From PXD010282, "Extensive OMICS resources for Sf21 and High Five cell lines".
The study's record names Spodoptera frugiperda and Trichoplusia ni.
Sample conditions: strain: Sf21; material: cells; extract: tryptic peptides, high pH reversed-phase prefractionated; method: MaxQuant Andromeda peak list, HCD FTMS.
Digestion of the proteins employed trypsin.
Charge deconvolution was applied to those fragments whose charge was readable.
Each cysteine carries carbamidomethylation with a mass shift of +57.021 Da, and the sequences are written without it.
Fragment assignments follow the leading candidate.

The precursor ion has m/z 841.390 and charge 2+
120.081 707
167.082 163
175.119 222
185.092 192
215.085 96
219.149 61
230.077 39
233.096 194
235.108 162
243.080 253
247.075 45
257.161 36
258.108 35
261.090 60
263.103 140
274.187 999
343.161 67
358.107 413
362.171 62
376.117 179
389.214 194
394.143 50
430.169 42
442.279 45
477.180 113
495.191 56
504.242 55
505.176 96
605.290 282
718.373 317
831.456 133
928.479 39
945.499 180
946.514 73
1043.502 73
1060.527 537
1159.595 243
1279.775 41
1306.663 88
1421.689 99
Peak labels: 120.081 immonium F | 175.119 y1 | 230.077 internal DN | 233.096 a2 | 235.108 internal DF-CO | 243.080 b2-H2O | 247.075 internal MD | 257.161 y2-NH3 | 261.090 b2 | 263.103 internal DF | 274.187 y2 | 343.161 internal DNL | 358.107 b3-H2O | 362.171 internal DFV | 376.117 b3 | 389.214 y3 | 394.143 internal MDF | 504.242 y4 | 505.176 b4-H2O | 605.290 y5 | 718.373 y6 | 831.456 y7 | 928.479 y8-NH3 | 945.499 y8 | 1043.502 y9-NH3 | 1060.527 y9 | 1159.595 y10 | 1306.663 y11 | 1421.689 y12
Candidate peptides: {"EMDFVDNLITDDVR": "almost certain, 99%"}
Chemical formula: C71H112N18O27S; Calculated mass: 1680.7665 Da; Bond coverage: 12 of 13; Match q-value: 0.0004; Order not fixed by the main ion series: E1-M2